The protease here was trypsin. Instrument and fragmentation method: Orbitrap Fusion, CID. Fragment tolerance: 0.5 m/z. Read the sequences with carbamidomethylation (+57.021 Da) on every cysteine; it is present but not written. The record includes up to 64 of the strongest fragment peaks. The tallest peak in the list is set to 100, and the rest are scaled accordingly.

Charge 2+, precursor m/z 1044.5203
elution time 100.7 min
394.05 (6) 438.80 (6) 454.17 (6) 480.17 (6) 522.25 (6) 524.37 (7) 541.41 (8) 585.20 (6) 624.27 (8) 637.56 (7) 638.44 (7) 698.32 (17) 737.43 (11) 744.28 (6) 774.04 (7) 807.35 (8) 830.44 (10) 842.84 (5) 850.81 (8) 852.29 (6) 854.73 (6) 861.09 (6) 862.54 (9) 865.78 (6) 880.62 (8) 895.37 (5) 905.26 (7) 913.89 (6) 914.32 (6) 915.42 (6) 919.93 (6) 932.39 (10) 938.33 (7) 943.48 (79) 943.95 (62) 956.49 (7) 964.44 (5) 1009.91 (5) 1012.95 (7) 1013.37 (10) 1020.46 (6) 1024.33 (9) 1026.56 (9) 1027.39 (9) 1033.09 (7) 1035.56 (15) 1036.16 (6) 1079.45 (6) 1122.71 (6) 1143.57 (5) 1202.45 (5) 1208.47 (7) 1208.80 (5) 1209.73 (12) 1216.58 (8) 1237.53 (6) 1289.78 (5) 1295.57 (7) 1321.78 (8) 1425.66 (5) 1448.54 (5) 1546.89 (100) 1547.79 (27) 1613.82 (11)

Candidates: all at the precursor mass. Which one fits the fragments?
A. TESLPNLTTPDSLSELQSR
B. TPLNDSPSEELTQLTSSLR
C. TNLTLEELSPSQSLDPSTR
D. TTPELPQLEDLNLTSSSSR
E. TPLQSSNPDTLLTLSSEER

Candidate D, TTPELPQLEDLNLTSSSSR. Count of matched b and y ions: 1 for A, 5 for B, 2 for C, 14 for D and 2 for E.

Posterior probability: 0.99
Fragment ions: 1546.89 y14, 943.48 y17++, 1547.79 y14 M+1, 1035.56 prec-H2O++, 1209.73 a11, 737.43 y7, 830.44 y15++, 862.54 b8-H2O, 880.62 b8, 624.27 y6, 1321.78 y12, 774.04 y14++, 524.37 b5-H2O, 1208.80 y11